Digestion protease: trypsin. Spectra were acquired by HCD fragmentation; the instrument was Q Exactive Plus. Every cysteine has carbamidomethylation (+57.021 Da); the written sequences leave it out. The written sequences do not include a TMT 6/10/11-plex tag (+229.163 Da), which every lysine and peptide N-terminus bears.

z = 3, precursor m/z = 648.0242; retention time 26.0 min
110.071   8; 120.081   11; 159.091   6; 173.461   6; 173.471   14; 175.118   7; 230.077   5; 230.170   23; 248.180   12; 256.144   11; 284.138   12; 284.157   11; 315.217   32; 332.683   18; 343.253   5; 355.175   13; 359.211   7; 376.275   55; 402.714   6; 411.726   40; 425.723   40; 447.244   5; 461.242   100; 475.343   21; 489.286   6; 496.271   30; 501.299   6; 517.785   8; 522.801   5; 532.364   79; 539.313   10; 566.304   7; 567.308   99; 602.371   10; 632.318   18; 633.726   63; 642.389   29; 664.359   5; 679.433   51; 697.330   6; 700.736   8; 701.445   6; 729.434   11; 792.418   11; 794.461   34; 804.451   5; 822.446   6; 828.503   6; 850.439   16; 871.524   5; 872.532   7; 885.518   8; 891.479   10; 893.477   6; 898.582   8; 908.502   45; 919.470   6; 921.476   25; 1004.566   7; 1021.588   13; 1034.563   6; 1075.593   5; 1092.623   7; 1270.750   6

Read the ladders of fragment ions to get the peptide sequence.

Given a precursor m/z of 648.0242 and a charge of 3+, the neutral mass equals 1941.051 Da.

y series, C-terminal end first, starting from the mass of water plus a proton (19.018):
y1 376.275: +357.257 = K(+229.16)
y2 475.343: +99.068 = V
y3 532.364: +57.021 = G
y4 679.433: +147.069 = F
y5 794.461: +115.028 = D
y6 908.502: +114.041 = N
y7 1021.588: +113.086 = L/I
y8 1092.623: +71.035 = A
Last y ion to MH+: 849.44 = a stretch of undetermined residues

b-ion ladder, read starting at the N-terminus, from a single proton (1.007):
b1 359.211: +358.204 = E with the terminal +229.16
b2 496.271: +137.060 = H
b3 567.308: +71.037 = A
b4 664.359: +97.051 = P
b5 850.439: +186.080 = W
b6 921.476: +71.037 = A
b7 1034.563: +113.087 = L/I

The spectrum matches EHAPWALNDFGVK, whose calculated mass is 1941.051 Da. Caveat: nothing in these steps tells L from I.

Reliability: 0.99
Fragment matches:
110.07,H immonium
120.08,F immonium
159.09,W immonium
230.08,int. ND
230.17,cleaved tag
256.14,int. PW-CO
284.14,int. PW
284.16,b3^2
332.68,b4^2
355.18,int. APW
359.21,b1
376.28,y1
425.72,b5^2
461.24,b6^2
475.34,y2
496.27,b2
517.79,b7^2
532.36,y3
539.31,a3
567.31,b3
632.32,b9^2
664.36,b4
679.43,y4
697.33,int. PWALND
794.46,y5
822.45,a5
850.44,b5
891.48,y6-NH3
893.48,a6
908.50,y6
921.48,b6
1004.57,y7-NH3
1021.59,y7
1034.56,b7
1075.59,y8-NH3
1092.62,y8